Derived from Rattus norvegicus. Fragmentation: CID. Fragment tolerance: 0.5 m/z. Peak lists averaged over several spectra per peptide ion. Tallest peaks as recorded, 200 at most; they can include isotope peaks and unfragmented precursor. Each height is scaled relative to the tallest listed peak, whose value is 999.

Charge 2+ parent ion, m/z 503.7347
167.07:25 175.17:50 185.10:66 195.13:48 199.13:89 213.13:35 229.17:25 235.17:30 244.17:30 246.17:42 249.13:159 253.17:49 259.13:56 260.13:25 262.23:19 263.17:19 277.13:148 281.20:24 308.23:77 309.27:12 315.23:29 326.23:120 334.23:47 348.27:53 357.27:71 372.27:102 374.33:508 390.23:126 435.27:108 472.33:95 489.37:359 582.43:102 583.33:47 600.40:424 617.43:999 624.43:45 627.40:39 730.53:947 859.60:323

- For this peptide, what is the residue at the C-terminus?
  R (arginine).

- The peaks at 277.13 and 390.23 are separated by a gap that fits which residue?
  Gap 113.10: leucine or isoleucine (L/I), residue mass 113.08.

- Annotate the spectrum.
  y1 +R = 175.17, y2 +A = 246.17, y3 +Q = 374.33, y4 +D = 489.37, y5 +Q = 617.43, y6 +L = 730.53, y7 +E = 859.60, b2 +M(+15.99)E = 277.13, b3 +L = 390.23, y2-NH3 = 229.17, y3-NH3 = 357.27, y4-NH3 = 472.33, y5-NH3 = 600.40, b2-H2O = 259.13, b3-H2O = 372.27, a2 = 249.13

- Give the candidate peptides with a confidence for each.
  M(+15.99)ELQDQAR (confident)

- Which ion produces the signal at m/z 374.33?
  Identity of m/z 374.33: y3 - the last 3 residues (QAR), charge 1+.

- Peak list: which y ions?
  y1, y2, y3, y4, y5, y6 and y7.